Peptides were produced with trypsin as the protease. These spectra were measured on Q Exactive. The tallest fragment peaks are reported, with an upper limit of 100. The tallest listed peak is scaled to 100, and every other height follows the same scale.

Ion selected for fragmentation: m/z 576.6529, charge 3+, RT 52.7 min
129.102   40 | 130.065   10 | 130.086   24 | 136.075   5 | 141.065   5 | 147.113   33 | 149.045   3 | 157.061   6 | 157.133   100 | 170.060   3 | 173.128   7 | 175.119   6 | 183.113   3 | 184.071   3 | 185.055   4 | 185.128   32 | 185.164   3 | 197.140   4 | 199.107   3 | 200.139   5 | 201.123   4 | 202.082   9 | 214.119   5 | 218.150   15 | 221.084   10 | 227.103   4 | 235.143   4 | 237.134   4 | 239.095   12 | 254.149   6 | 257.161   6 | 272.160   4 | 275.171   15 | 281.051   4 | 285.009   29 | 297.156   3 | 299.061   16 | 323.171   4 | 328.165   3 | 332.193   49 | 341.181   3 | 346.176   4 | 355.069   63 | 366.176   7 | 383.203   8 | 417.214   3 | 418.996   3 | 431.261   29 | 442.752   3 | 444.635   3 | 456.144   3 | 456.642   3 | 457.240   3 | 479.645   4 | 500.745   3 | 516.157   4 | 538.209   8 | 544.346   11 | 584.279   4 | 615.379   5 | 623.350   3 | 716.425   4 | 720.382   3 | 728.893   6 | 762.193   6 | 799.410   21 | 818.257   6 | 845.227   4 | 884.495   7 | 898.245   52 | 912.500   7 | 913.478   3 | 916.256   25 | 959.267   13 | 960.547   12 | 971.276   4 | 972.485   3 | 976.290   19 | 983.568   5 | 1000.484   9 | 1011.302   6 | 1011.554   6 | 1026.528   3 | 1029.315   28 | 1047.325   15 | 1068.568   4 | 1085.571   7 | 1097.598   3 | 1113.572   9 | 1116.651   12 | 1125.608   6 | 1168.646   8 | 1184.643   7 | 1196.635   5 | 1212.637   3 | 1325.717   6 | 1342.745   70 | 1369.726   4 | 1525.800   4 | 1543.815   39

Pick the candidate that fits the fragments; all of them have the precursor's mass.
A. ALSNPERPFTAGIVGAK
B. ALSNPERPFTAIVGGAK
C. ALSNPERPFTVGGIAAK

B, ALSNPERPFTAIVGGAK. The b and y ions that match come to 15 for A, 17 for B and 15 for C.

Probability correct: 99%
Marked peaks:
129.102,y1-H2O
130.086,y1-NH3
147.113,y1
157.133,a2
184.071,int. SN-H2O
185.128,b2
199.107,int. PE-CO
200.139,y2-H2O
201.123,y2-NH3
202.082,int. SN
214.119,int. VGG
218.150,y2
227.103,int. PE
254.149,b3-H2O
257.161,y3-H2O
272.160,b3
275.171,y3
328.165,int. PFT-H2O
332.193,y4
346.176,int. PFT
383.203,int. PER
417.214,int. PFTA
431.261,y5
544.346,y6
615.379,y7
623.350,y12++
716.425,y8
720.382,y14-NH3++
728.893,y14++
960.547,y10
1085.571,a10
1113.572,b10
1116.651,y11
1325.717,y13-NH3
1342.745,y13
1525.800,y15-H2O
1543.815,y15